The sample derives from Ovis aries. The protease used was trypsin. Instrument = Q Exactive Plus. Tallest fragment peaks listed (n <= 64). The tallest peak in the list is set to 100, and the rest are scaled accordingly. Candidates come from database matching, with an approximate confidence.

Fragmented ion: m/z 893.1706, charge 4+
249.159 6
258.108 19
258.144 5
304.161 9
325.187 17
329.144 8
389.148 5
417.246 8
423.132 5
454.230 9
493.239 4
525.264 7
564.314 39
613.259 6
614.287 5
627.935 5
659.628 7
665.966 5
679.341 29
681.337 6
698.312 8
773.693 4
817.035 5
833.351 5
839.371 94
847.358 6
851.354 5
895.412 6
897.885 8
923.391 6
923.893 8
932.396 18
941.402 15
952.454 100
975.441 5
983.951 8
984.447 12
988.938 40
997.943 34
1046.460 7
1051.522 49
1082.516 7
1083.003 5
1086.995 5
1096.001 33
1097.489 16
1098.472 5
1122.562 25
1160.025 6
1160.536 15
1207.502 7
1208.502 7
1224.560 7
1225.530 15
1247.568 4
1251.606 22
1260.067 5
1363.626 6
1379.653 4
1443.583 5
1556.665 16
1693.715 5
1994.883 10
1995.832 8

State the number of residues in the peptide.
A total of 30 residues.

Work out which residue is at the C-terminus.
Arginine, written R.

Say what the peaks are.
249.159 (a2), 258.108 (int QE), 304.161 (y2), 325.187 (int PVQ), 329.144 (int QEA), 389.148 (int LC[+57.0215]D), 417.246 (y3), 423.132 (int C[+57.0215]DF), 454.230 (int PVQE), 525.264 (int PVQEA), 564.314 (y4), 614.287 (b5), 627.935 (b16 3+), 679.341 (y5), 681.337 (y11-H2O 2+), 773.693 (b20 3+), 839.371 (y6), 847.358 (b14 2+), 895.412 (b8), 897.885 (b15 2+), 932.396 (b16-H2O 2+), 941.402 (b16 2+), 952.454 (y7), 988.938 (b17-H2O 2+), 997.943 (b17 2+), 1046.460 (b18 2+), 1051.522 (y8), 1086.995 (b19-H2O 2+), 1096.001 (b19 2+), 1122.562 (y9), 1160.025 (b20 2+), 1160.536 (b20 2+ iso1), 1224.560 (b21 2+), 1251.606 (y10), 1260.067 (b22 2+), 1379.653 (y11), 1443.583 (b12), 1556.665 (b13), 1693.715 (b14), 1994.883 (b17)

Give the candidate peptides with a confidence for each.
LYEAHGSHSDC[+57.0215]WLHTSLPVQEAVLC[+57.0215]DFLER
Est. probability: 99%